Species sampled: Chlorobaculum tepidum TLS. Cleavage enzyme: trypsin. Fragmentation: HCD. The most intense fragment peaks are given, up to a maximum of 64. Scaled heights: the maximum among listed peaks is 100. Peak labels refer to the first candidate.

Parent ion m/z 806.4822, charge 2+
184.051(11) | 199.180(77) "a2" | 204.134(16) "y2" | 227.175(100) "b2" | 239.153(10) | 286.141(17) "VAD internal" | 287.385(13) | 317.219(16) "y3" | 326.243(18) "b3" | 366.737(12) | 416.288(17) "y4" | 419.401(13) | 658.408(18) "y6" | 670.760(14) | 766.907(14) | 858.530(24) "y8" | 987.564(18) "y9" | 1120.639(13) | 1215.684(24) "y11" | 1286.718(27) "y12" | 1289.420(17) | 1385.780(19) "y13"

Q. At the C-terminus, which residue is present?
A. Residue: lysine (K).

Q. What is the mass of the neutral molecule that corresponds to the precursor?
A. 1610.950 Da, where the mass equals 2 times (m/z − 1.00728).

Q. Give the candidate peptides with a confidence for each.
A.
  IIVADIESLIEVLGK (high, 99%)

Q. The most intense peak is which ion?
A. The ion at m/z 227.175 is b2, corresponding to the first 2 residues (II), charge 1+.

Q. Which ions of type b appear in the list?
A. b2 and b3.

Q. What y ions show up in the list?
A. y2, y3, y4, y6, y8, y9, y11, y12 and y13.